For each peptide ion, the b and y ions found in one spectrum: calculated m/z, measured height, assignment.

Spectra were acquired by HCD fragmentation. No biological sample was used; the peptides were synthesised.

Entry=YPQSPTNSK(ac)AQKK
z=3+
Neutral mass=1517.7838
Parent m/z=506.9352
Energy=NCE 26
| mz | Abund | Ion |
| :--- | :--- | :--- |
| 678.367 | 1.000 | y12 2+ |
| 629.841 | 0.605 | y11 2+ |
| 565.812 | 0.535 | y10 2+ |
| 522.296 | 0.326 | y9 2+ |
| 261.123 | 0.186 | b2 |
| 474.303 | 0.116 | y4 |
| 366.224 | 0.070 | y6 2+ |
| 731.441 | 0.070 | y6 |
| 1043.584 | 0.070 | y9 |
| 147.113 | 0.047 | y1 |
| 389.182 | 0.047 | b3 |
| 423.246 | 0.047 | y7 2+ |
| 476.214 | 0.047 | b4 |
| 644.409 | 0.047 | y5 |
| 845.484 | 0.047 | y7 |
| 275.208 | 0.023 | y2 |
| 403.266 | 0.023 | y3 |
| 674.314 | 0.023 | b6 |
| 788.357 | 0.023 | b7 |
| 1130.616 | 0.023 | y10 |

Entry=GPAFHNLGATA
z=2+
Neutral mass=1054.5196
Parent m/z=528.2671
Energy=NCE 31
| mz | Abund | Ion |
| :--- | :--- | :--- |
| 191.103 | 1.000 | y2 |
| 865.432 | 0.780 | b9 |
| 794.394 | 0.220 | b8 |
| 483.743 | 0.190 | b10 2+ |
| 737.373 | 0.190 | b7 |
| 155.081 | 0.160 | b2 |
| 433.219 | 0.130 | b9 2+ |
| 510.246 | 0.130 | b5 |
| 226.119 | 0.110 | b3 |
| 369.190 | 0.070 | b7 2+ |
| 397.701 | 0.070 | b8 2+ |
| 624.289 | 0.060 | b6 |
| 966.479 | 0.060 | b10 |
| 830.416 | 0.050 | y8 |
| 683.347 | 0.040 | y7 |
| 901.453 | 0.040 | y9 |
| 262.140 | 0.030 | y3 |
| 373.187 | 0.010 | b4 |

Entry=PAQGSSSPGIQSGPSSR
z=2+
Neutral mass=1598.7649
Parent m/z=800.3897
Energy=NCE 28
| mz | Abund | Ion |
| :--- | :--- | :--- |
| 985.506 | 1.000 | y10 |
| 297.156 | 0.353 | b3 |
| 718.348 | 0.353 | y7 |
| 716.345 | 0.294 | y15 2+ |
| 1072.538 | 0.294 | y11 |
| 1303.624 | 0.294 | y14 |
| 590.289 | 0.235 | y6 |
| 615.273 | 0.235 | b7 |
| 1159.570 | 0.235 | y12 |
| 354.177 | 0.118 | b4 |
| 441.209 | 0.118 | b5 |
| 503.257 | 0.118 | y5 |
| 751.863 | 0.118 | y16 2+ |
| 882.432 | 0.118 | b10 |
| 1246.602 | 0.118 | y13 |
| 169.097 | 0.059 | b2 |
| 446.236 | 0.059 | y4 |
| 528.241 | 0.059 | b6 |
| 888.453 | 0.059 | y9 |
| 1010.490 | 0.059 | b11 |